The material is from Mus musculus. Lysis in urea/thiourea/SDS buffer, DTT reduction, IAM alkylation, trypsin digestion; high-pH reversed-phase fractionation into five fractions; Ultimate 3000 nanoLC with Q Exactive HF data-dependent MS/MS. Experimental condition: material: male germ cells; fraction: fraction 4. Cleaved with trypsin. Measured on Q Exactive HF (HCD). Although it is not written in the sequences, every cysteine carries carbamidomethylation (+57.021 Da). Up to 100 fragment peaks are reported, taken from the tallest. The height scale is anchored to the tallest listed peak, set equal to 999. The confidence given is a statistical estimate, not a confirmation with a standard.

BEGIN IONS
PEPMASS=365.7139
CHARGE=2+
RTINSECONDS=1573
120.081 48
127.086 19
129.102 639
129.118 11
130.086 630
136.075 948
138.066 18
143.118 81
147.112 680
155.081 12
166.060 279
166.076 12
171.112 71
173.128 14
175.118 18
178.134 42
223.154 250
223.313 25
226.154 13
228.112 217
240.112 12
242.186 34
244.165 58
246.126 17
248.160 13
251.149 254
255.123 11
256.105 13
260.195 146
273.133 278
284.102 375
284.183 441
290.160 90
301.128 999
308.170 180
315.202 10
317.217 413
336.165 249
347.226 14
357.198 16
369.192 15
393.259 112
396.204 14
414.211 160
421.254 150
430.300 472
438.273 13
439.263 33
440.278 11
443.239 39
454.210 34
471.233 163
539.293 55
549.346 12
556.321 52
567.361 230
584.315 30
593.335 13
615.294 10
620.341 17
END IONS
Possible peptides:
1) GWGLVAK [0.55]
2) something else [0.45]
Neutral mass: 729.413 Da
Ions assigned: 301.128 b3; 147.112 y1; 129.102 y1-H2O; 130.086 y1-NH3; 430.300 y4; 317.217 y3; 273.133 a3; 414.211 b4; 143.118 int GL-CO; 171.112 int GL; 244.165 y5^2; 556.321 a6; 584.315 b6; 357.198 precursor-NH3^2; 396.204 b4-H2O